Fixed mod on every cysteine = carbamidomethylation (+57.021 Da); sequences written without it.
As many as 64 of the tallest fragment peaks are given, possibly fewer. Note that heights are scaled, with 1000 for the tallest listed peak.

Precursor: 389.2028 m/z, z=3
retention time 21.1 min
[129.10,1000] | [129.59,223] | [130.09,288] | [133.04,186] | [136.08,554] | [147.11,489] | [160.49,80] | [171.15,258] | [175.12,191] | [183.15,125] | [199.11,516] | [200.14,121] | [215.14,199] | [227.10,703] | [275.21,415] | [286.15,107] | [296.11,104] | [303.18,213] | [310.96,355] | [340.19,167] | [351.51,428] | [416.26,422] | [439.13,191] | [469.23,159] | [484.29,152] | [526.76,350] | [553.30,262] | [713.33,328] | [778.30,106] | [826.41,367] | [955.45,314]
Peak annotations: 147.11 y1 +K | 275.21 y2 +K | 553.30 y4 +YD | 713.33 y5 +C | 826.41 y6 +I | 955.45 y7 +E | 526.76 y8++ +P | 351.51 y8+++ | 340.19 b3 +LPE | 129.10 y1-H2O | 130.09 y1-NH3 | 129.59 y2-NH3++ | 469.23 y7-H2O++ | 183.15 a2 | 199.11 PE-CO internal | 227.10 PE internal | 439.13 CYD internal | 133.04 Imm-C(cam) | 136.08 Imm-Y
Ranking:
- LPEICYDKK (confident)
Elemental formula: C52H84N12O16S
Matched intensity: 75%
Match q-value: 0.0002
Measured neutral mass: 1164.587 Da
Order taken from the database: Y6-D7

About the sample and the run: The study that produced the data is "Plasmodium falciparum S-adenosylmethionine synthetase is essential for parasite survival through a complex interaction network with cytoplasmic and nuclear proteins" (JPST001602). Sample details: organism: Plasmodium falciparum; strain: NF54; extract: streptavidin pull-down of biotinylated proteins; method: nanoLC-MS/MS Orbitrap Exploris 480 DDA positive mode. Proteolytic enzyme: trypsin. MS2 fragmentation method: HCD.